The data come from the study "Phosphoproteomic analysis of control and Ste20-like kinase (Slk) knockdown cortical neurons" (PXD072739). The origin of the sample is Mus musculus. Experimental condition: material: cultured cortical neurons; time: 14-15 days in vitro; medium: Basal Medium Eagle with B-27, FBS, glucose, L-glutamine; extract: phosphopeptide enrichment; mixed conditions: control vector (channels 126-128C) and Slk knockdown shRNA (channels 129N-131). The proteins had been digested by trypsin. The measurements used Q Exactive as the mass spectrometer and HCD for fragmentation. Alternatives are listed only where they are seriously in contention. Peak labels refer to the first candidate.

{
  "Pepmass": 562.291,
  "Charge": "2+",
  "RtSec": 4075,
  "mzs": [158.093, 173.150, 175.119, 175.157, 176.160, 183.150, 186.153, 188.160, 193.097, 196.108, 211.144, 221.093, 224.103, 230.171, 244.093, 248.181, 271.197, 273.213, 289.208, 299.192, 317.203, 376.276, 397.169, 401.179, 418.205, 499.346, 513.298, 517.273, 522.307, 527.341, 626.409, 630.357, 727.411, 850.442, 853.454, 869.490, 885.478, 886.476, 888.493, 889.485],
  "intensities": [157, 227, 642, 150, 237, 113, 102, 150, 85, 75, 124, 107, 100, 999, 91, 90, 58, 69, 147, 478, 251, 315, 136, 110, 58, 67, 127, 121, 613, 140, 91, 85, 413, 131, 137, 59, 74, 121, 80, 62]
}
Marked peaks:
- whole tag, 230.171
- y1+, 175.119
- y6+, 727.411
- y1-NH3+, 158.093
- b1+, 397.169
- precursor-H3PO4++, 513.298
- y4+, 517.273
- y3-NH3+, 401.179
- y5+, 630.357
- y3+, 418.205
Peptide matches: {"[+229.1629]-S[+79.9663]PIVNER": "98%"}
Chemical formula: C42[13C]4H80N12[15N]O17P
Calculated monoisotopic mass: 1122.5637 Da
Intensity explained: 39%
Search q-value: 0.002
Precursor neutral mass: 1122.567 Da